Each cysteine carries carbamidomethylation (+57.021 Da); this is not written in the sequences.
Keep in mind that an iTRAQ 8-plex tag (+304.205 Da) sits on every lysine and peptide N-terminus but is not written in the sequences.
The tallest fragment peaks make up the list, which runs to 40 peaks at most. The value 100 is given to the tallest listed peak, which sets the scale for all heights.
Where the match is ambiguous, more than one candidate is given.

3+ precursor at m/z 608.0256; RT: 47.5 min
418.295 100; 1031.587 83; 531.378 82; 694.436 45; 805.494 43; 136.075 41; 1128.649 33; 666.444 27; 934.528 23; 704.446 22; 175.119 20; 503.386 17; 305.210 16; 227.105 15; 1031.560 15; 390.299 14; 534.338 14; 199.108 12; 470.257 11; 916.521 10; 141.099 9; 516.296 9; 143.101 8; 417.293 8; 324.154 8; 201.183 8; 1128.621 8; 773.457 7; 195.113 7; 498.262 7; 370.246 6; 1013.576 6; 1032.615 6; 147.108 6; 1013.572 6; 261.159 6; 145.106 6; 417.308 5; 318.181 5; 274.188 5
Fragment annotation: 136.075 immonium Y, 175.119 y1, 195.113 int PP, 261.159 int LF, 274.188 y2, 305.210 cleaved tag, 318.181 int GLF, 324.154 int PPE, 370.246 y3-NH3, 390.299 a1, 418.295 b1, 503.386 a2, 516.296 y9^2+, 531.378 b2, 534.338 y4, 666.444 a3, 694.436 b3, 704.446 y6, 805.494 y7, 916.521 y8-H2O, 934.528 y8, 1013.576 y9-H2O, 1031.587 y9, 1128.649 y10
What it could be:
#1 LLYPPETGLFLVR 99%
PTMs: only the fixed ones; Molecular formula: C81[13C]7H140N19[15N]O21; Precursor error: -8.6 ppm; Share of listed intensity explained: 82%; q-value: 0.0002; From protein: Tyrosine-protein kinase CSK (Csk, P41241); Protein's organism: Mus musculus

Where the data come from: Sampled organism(s): Mus musculus. Sample conditions: material: cultured fibroblast cells; time: 24 h treatment; medium: DMEM with 10% fetal bovine serum; mixed in run: normal NIH-3T3 and Ras-transformed NIH-3T3 cells treated with vehicle (DMSO), geldanamycin, PU-H71 or pochoxime A. The peptides result from digestion with trypsin. Measured on TripleTOF 5600.